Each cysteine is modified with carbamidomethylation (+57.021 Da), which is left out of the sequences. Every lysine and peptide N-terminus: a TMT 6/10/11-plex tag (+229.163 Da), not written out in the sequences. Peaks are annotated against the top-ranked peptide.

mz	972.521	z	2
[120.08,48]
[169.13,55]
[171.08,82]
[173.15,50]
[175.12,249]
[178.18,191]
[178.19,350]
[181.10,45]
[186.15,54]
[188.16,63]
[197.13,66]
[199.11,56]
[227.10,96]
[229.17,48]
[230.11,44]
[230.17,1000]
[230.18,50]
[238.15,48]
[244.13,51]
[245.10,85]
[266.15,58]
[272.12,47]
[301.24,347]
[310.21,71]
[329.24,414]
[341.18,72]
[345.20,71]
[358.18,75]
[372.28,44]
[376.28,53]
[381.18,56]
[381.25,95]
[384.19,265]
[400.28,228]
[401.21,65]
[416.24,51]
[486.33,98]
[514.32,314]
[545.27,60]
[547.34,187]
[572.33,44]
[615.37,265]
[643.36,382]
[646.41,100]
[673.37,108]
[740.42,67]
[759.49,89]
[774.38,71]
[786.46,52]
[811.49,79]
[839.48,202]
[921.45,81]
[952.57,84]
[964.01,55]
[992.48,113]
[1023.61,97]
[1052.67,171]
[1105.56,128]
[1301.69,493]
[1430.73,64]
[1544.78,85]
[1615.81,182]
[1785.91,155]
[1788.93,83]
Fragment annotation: intact tag 230.17, y12 1301.69, b1 329.24, b4 643.36, a1 301.24, b3 514.32, a4 615.37, y3-17 384.19, y1 175.12, b2 400.28, b6 839.48, y15 1615.81, y10 1105.56, y9 992.48, a3 486.33, b8 1023.61, internal-EP 227.10, internal-PVLA 381.25, y14 1544.78, b7 952.57, y8 921.45, a6 811.49, y7 774.38, internal-PVL 310.21, b5 740.42, internal-PV 197.13, y3 401.21, y13 1430.73, y5 545.27, internal-EP-28 199.11, p-17^2 964.01, internal-PV-28 169.13, imm(F) 120.08, internal-TQ 230.11, a2 372.28
Assignment: VANEPVLAFTQGSPER
Conf.: 99%
Chemical formula: C83[13C]4H139N22[15N]O27; Monoisotopic mass: 1943.0315 Da; Intensity explained: 70%; Cleavages seen: 12 of 15

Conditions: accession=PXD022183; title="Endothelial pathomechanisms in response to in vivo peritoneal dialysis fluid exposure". Species sampled: Homo sapiens. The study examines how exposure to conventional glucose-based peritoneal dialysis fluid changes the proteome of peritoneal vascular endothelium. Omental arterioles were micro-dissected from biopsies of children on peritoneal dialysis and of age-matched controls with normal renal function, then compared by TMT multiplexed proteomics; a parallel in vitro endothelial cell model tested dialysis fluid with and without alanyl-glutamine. The enzyme used for digestion was trypsin. The measurements used Q Exactive as the mass spectrometer and HCD for fragmentation.